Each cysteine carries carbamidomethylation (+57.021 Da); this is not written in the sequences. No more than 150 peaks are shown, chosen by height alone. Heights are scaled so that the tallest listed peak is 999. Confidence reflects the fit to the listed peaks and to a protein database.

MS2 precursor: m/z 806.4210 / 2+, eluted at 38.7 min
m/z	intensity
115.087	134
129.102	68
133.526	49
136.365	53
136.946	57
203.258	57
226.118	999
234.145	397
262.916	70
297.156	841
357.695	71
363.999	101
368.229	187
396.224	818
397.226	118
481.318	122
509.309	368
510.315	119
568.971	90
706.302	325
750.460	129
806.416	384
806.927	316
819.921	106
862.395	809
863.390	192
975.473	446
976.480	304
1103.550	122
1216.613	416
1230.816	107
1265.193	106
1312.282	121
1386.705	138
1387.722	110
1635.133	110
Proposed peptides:
- PQAVLQLGVNNEDSK [99%]
Modified residues: none
Molecular formula: C68H114N20O25
Precursor mass error: +0.6 ppm
Share of listed intensity explained: 78%
Neutral mass: 1610.827 Da
Residues the ladder does not order: P1-Q2, G8-V9, N10-D13, S14-K15
Annotation: 234.145 -> y2 | 706.302 -> y6 | 862.395 -> y8 | 975.473 -> y9 | 1103.550 -> y10 | 1216.613 -> y11 | 1386.705 -> y13 | 226.118 -> b2 | 297.156 -> b3 | 396.224 -> b4 | 509.309 -> b5 | 750.460 -> b7 | 129.102 -> y1-H2O | 368.229 -> a4 | 806.416 -> precursor^2 | 397.226 -> b4+i | 510.315 -> b5+i | 976.480 -> y9+i

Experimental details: Organism: Homo sapiens. Dissociation method: HCD.